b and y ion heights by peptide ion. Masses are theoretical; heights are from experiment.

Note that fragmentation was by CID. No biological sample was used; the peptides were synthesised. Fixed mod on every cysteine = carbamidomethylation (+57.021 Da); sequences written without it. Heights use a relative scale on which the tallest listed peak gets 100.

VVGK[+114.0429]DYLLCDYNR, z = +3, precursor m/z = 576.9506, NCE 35
199.144	4	b2+
364.145	4	y5++
420.687	5	y6++
445.243	2	b7++
452.225	3	y3+
477.229	1	y7++
501.785	5	b8++
558.761	2	y8++
567.252	5	y4+
639.313	2	b10++
727.283	14	y5+
737.343	1	y10++
765.854	100	y11++
815.388	3	y12++
840.367	4	y6+
889.478	4	b7+
1002.562	2	b8+

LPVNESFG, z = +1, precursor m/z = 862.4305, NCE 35
310.213	8	b3+
424.255	22	b4+
439.182	2	y4+
553.225	100	y5+
640.330	58	b6+
652.294	5	y6+
749.346	44	y7+
787.398	69	b7+

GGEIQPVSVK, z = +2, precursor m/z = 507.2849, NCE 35
244.093	23	b3+
246.181	4	y2+
329.200	18	y6++
333.213	23	y3+
357.177	38	b4+
385.742	9	y7++
432.282	2	y4+
450.263	14	y8++
478.774	10	y9++
485.235	50	b5+
529.334	100	y5+
657.393	79	y6+
681.357	21	b7+
768.389	6	b8+
770.477	24	y7+
867.457	8	b9+